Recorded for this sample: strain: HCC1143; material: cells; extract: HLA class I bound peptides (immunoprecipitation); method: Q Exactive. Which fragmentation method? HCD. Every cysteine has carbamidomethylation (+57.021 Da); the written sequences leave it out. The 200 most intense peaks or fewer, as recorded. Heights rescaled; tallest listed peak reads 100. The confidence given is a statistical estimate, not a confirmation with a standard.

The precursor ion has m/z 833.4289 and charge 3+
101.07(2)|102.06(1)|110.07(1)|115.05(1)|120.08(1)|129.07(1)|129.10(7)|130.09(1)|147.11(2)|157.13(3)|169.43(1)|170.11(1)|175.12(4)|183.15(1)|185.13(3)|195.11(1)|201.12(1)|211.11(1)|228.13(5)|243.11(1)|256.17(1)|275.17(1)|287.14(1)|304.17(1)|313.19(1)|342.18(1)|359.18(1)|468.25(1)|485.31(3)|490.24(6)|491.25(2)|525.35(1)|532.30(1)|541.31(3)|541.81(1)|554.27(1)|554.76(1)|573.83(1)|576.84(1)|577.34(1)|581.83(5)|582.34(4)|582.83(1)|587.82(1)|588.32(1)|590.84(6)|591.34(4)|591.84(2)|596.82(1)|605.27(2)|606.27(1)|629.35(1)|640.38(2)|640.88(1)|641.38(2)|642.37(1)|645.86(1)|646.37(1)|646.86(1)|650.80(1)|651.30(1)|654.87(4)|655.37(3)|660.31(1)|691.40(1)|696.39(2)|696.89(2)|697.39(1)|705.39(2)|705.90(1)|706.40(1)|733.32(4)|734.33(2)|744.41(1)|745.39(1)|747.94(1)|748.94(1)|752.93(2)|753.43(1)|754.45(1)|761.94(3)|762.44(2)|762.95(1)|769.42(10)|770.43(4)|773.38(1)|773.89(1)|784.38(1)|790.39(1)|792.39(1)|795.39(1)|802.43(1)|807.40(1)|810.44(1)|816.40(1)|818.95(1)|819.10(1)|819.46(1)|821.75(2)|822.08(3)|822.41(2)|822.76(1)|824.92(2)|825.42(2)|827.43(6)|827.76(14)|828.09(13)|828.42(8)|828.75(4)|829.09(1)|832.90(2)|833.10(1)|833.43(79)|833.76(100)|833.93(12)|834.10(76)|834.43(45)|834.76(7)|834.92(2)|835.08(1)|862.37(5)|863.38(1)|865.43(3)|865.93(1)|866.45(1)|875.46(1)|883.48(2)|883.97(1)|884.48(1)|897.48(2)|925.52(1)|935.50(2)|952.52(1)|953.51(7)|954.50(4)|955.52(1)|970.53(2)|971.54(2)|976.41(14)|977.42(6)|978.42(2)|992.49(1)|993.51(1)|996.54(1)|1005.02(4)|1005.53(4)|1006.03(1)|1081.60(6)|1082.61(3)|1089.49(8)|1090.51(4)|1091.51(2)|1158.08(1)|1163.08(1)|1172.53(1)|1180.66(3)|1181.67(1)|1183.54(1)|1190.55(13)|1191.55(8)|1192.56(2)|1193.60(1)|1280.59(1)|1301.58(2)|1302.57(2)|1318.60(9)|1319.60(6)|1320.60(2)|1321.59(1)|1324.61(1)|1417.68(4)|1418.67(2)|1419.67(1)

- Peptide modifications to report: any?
  No reportable modification.

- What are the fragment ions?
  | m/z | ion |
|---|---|
| 175.12 | y1 +R |
| 304.17 | y2 +E |
| 490.24 | y3 +W |
| 605.27 | y4 +D |
| 733.32 | y5 +Q |
| 862.37 | y6 +E |
| 976.41 | y7 +N |
| 1089.49 | y8 +L |
| 1190.55 | y9 +T |
| 1318.60 | y10 +Q |
| 1417.68 | y11 +V |
| 773.38 | y12++ +K |
| 865.43 | y14++ +PS |
| 185.13 | b2 +LA |
| 256.17 | b3 +A |
| 525.35 | b5 +LR |
| 640.38 | b6 +D |
| 769.42 | b7 +E |
| 953.51 | b9 +PS |
| 1081.60 | b10 +K |
| 541.31 | b10++ |
| 1180.66 | b11 +V |
| 590.84 | b11++ |
| 654.87 | b12++ +Q |
| 705.39 | b13++ +T |
| 761.94 | b14++ +L |
| 818.95 | b15++ +N |
| 883.48 | b16++ +E |
| 1005.02 | b18++ +QD |
| 287.14 | y2-NH3 |
| 1172.53 | y9-H2O |
| 1301.58 | y10-NH3 |
| 650.80 | y10-H2O++ |
| 651.30 | y10-NH3++ |
| 935.50 | b9-H2O |
| 468.25 | b9-H2O++ |
| 532.30 | b10-H2O++ |
| 581.83 | b11-H2O++ |
| 645.86 | b12-H2O++ |
| 696.39 | b13-H2O++ |
| 752.93 | b14-H2O++ |
| 810.44 | b15-NH3++ |
| 157.13 | a2 |
| 925.52 | a9 |
| 827.43 | p-H2O+++ |
| 827.76 | p-NH3+++ |
| 833.43 | p+++ |
| 228.13 | int. VQ |
| 313.19 | int. PSK |
| 101.07 | imm(Q) |
| 102.06 | imm(E) |
| 491.25 | y3 isotope |
| 541.81 | b10++ isotope |
| 582.34 | b11-H2O++ isotope |
| 582.83 | b11-H2O++ 2nd isotope |
| 591.34 | b11++ isotope |
| 591.84 | b11++ 2nd isotope |
| 606.27 | y4 isotope |
| 641.38 | b6 isotope |
| 646.37 | b12-H2O++ isotope |
| 655.37 | b12++ isotope |
| 696.89 | b13-H2O++ isotope |
| 697.39 | b13-H2O++ 2nd isotope |
| 705.90 | b13++ isotope |
| 706.40 | b13++ 2nd isotope |
| 753.43 | b14-H2O++ isotope |
| 762.44 | b14++ isotope |
| 770.43 | b7 isotope |
| 819.46 | b15++ isotope |
| 828.09 | p-NH3+++ isotope |
| 828.42 | p-NH3+++ 2nd isotope |
| 828.75 | p-NH3+++ 3rd isotope |
| 833.76 | p+++ isotope |
| 834.10 | p+++ 2nd isotope |
| 834.43 | p+++ 3rd isotope |
| 863.38 | y6 isotope |
| 865.93 | y14++ isotope |
| 954.50 | b9 isotope |
| 977.42 | y7 isotope |
| 978.42 | y7 2nd isotope |
| 1005.53 | b18++ isotope |
| 1006.03 | b18++ 2nd isotope |
| 1082.61 | b10 isotope |
| 1090.51 | y8 isotope |
| 1091.51 | y8 2nd isotope |
| 1191.55 | y9 isotope |
| 1192.56 | y9 2nd isotope |
| 1319.60 | y10 isotope |
| 1320.60 | y10 2nd isotope |

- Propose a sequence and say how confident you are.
  LAALRDEPSKVQTLNEQDWER (confidence 0.99)

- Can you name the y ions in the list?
  y1, y2, y3, y4, y5, y6, y7, y8, y9, y10, y11, y12 and y14.